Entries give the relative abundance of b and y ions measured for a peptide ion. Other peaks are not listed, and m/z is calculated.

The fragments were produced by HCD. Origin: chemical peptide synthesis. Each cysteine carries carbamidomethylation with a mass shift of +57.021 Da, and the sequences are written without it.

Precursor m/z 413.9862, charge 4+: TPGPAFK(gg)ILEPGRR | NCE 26
175.119 2 y1
199.108 6 b2
243.151 30 y4++
256.129 2 b3
280.840 2 y7+++
307.672 6 y5++
361.552 10 y8+++
364.214 54 y6++
407.216 5 b7++
410.575 10 y9+++
420.756 100 y7++
424.219 8 b5
466.605 24 y11+++
485.294 10 y4
485.612 19 y12+++
517.963 41 y13+++
541.825 20 y8++
571.287 5 b6
614.337 2 y5
615.359 11 y9++
650.878 11 y10++
699.404 10 y11++
727.915 9 y12++
813.425 3 b7

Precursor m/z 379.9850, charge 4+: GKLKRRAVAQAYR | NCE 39
175.119 100 y1
186.124 18 b2
205.113 4 y3++
247.173 2 b6+++
292.206 3 b5++
303.875 3 b8+++
327.554 4 b9+++
338.182 98 y2
364.212 3 y9+++
370.256 7 b6++
405.775 17 b7++
406.911 6 y10+++
409.219 92 y3
444.605 34 y11+++
455.309 24 b8++
487.304 4 y12+++
490.827 29 b9++
537.278 15 y4
554.857 13 b10++
608.315 11 y5

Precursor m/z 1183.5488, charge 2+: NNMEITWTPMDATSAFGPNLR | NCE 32
175.119 6 y1
229.093 34 b2
288.203 50 y2
360.134 23 b3
489.176 29 b4
556.320 2 y5
602.260 7 b5
688.835 2 y13++
703.308 7 b6
739.359 1 y14++
889.387 2 b7
990.435 2 b8
1148.569 6 y11
1279.610 4 y12
1376.663 100 y13
1477.710 39 y14
1663.790 18 y15
1764.837 23 y16
1877.921 5 y17

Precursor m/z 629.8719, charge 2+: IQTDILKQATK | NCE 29
147.113 9 y1
242.150 55 b2
248.160 9 y2
319.198 6 y3
343.198 8 b3
401.263 1 y7++
447.256 10 y4
458.225 9 b4
509.301 23 y9++
556.819 1 b10++
571.309 7 b5
573.330 34 y10++
575.351 14 y5
684.393 3 b6
688.435 18 y6
801.519 11 y7
916.546 21 y8
940.546 3 b8
1011.583 4 b9
1017.594 100 y9
1112.631 4 b10
1145.652 4 y10

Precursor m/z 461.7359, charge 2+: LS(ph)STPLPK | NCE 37
147.113 11 y1
227.655 1 y4++
244.166 100 y2
281.090 2 b2
357.250 5 y3
454.302 22 y4
555.350 3 y5
642.382 3 y6
809.380 1 y7

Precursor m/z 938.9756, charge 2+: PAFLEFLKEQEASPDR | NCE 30
169.097 36 b2
175.119 28 y1
316.166 68 b3
387.199 24 y3
429.250 24 b4
474.231 20 y4
545.268 16 y5
558.292 44 b5
660.333 8 y11++
674.310 8 y6
705.361 56 b6
724.854 8 y12++
781.396 24 y13++
802.369 40 y7
818.445 24 b7
854.931 48 y14++
890.449 24 y15++
931.412 76 y8
1059.506 100 y9
1075.582 16 b9
1172.591 52 y10
1319.659 72 y11
1332.683 8 b11
1403.721 4 b12
1448.702 44 y12
1561.786 8 y13
1702.832 8 b15
1708.854 8 y14

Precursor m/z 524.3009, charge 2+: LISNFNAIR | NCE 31
175.119 5 y1
227.175 17 b2
288.203 2 y2
314.207 2 b3
359.240 3 y3
411.217 1 y7++
467.759 1 y8++
473.283 7 y4
620.352 9 y5
734.394 9 y6
821.426 100 y7
934.510 6 y8

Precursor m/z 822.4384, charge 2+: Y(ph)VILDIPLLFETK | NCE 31
248.160 4 y2
343.105 79 b2
377.203 9 y3
456.189 46 b3
524.271 19 y4
569.273 4 b4
637.356 12 y5
684.300 11 b5
797.384 3 b6
847.492 100 y7
960.576 30 y8
1075.603 57 y9
1188.688 58 y10
1301.771 16 y11

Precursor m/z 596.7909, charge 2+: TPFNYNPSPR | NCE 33
175.119 6 y1
199.108 27 b2
272.172 10 y2
346.176 14 b3
456.257 91 y4
460.219 13 b4
497.741 3 y8++
546.267 58 y9++
570.299 59 y5
623.282 5 b5
733.363 65 y6
737.325 5 b6
847.406 100 y7
994.474 91 y8
1091.527 9 y9

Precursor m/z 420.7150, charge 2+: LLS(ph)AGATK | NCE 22
147.113 5 y1
227.175 36 b2
248.160 5 y2
319.198 2 y3
364.173 16 y7++
376.219 9 y4
394.174 6 b3
447.256 14 y5
614.255 100 y6
727.339 22 y7

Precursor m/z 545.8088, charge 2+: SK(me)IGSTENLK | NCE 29
147.113 50 y1
230.150 59 b2
260.197 17 y2
343.234 33 b3
374.240 13 y3
416.214 7 b8++
472.756 5 b9++
487.287 5 b5
502.293 25 y9++
691.362 6 y6
717.378 27 b7
748.384 79 y7
831.421 75 b8
861.468 100 y8
944.505 44 b9